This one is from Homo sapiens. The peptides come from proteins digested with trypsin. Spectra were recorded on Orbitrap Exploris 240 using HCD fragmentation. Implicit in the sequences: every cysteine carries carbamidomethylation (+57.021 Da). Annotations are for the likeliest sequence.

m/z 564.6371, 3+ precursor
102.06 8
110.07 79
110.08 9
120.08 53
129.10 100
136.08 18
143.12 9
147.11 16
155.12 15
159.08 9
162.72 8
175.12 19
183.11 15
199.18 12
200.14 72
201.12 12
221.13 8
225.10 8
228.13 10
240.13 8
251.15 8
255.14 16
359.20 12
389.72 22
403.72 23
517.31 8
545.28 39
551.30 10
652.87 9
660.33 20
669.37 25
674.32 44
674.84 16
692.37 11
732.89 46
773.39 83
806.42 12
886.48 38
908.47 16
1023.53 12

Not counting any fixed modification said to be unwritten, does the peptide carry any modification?
No modifications to list.

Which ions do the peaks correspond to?
m/z 175.12: y1
m/z 359.20: y3
m/z 545.28: y4
m/z 674.32: y5
m/z 773.39: y6
m/z 886.48: y7
m/z 1023.53: y8
m/z 732.89: y12(2+)
m/z 228.13: b2
m/z 669.37: b6
m/z 403.72: b7(2+)
m/z 255.14: y2-17
m/z 660.33: y11-17(2+)
m/z 200.14: a2
m/z 251.15: int. HI
m/z 102.06: immonium E
m/z 110.07: immonium H

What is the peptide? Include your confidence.
NIKQNAHIVEWSPR (prob. 99%)

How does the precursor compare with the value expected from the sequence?
Calculated m/z 564.6374 implies an error of -0.5 ppm.

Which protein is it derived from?
p21-activated protein kinase-interacting protein 1 (PAK1IP1, Q9NWT1), residues 162 to 175.

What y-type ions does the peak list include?
y1, y3, y4, y5, y6, y7, y8 and y12.

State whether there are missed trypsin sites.
No cut occurred after K3, so the count is 1.